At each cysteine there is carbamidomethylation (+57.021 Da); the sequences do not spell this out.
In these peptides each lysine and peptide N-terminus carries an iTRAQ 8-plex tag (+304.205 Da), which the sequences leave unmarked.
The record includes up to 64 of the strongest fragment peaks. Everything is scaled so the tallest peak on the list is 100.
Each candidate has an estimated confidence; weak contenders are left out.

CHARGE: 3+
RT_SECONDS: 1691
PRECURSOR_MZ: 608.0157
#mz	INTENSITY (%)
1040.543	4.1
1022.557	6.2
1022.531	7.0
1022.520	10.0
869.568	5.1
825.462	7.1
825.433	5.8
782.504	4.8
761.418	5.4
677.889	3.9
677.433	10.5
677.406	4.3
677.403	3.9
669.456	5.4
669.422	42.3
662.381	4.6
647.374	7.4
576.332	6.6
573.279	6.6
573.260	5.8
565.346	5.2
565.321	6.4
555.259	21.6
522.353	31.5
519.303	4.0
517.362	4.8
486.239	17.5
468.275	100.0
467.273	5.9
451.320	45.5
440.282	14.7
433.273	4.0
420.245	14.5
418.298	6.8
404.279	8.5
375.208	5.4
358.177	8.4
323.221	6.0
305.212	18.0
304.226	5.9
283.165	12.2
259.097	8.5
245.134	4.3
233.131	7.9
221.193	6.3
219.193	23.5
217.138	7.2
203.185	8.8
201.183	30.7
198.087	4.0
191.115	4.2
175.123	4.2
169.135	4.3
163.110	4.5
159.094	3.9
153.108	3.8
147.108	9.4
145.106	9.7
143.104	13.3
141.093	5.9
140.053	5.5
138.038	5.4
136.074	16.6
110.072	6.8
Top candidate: YPPYQSIFAK, very high, 99%
Elemental formula: C74[13C]14H132N18[15N]2O21 | Precursor error: -1.8 ppm | Matched intensity: 45% | Cleavages seen: 8 of 9 | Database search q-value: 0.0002 | Neutral mass: 1821.025 Da | Residues the ladder does not order: Q5-S6
What each peak is:
imm. Y	136.074
intact tag	305.212
int(PPY)	358.177
a1	440.282
y1	451.320
b1	468.275
y2	522.353
b2	565.321
b3	662.381
y3	669.422
y9^2	677.889
y4	782.504
b4	825.433
b6-18	1022.520
b6	1040.543

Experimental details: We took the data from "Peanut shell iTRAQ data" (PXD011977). Sampled organism(s): Arachis hypogaea. Proteolysis: trypsin. These spectra were measured on TripleTOF 5600.